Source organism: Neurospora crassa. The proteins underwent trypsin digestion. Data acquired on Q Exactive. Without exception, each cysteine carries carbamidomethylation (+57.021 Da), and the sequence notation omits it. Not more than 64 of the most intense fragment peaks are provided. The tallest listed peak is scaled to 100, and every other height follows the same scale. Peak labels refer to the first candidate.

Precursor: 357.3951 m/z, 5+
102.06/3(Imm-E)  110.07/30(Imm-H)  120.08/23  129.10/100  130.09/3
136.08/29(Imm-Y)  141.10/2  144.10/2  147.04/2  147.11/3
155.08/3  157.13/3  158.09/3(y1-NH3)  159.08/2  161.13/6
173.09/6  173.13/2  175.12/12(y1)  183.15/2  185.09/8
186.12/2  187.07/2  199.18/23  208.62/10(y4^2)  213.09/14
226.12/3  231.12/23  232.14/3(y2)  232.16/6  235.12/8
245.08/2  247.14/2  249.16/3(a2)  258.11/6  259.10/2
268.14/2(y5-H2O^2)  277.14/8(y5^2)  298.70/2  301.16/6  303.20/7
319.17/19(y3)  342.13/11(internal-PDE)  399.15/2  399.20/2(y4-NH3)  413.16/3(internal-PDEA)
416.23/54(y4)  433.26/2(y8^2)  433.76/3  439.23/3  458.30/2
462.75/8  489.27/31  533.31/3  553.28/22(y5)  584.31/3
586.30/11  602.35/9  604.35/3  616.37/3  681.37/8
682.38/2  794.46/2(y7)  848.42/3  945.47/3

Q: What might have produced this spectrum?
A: {"LYKPDEATALKHPSGR": "99%"}